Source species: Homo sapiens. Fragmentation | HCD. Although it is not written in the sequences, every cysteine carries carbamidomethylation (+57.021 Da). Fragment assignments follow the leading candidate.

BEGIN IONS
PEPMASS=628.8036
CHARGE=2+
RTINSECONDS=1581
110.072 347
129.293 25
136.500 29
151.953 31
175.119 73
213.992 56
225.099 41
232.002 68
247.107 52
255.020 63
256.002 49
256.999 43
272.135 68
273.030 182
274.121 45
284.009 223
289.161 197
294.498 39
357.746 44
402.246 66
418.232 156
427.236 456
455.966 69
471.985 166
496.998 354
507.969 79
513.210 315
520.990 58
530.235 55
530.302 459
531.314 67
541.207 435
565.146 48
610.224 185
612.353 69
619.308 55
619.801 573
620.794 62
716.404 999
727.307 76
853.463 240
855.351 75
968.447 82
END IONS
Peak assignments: {"y1": 175.119, "y2": 289.161, "y3": 402.246, "y4": 530.302, "y6": 716.404, "y7": 853.463, "y7^2": 427.236, "b4": 541.207, "b6": 727.307, "b7": 855.351, "b8": 968.447, "y2-NH3": 272.135, "y5-NH3": 612.353, "y7-H2O^2": 418.232, "b5-H2O": 610.224, "a2": 247.107, "a4": 513.210, "precursor-H2O^2": 619.801, "internal HS": 225.099, "imm. H": 110.072}
Possible sequences:
#1 [Gln->pyro-Glu]-QYEHSVQINR - 0.99
Formula: C54H81N17O18; Calculated monoisotopic mass: 1255.5945 Da; Precursor mass error: -1.5 ppm; Matched intensity: 72%; Backbone bonds with an ion: 6 of 9; Protein: SEC14-like protein 3 (SEC14L3, Q9UDX4); Measured neutral mass: 1255.593 Da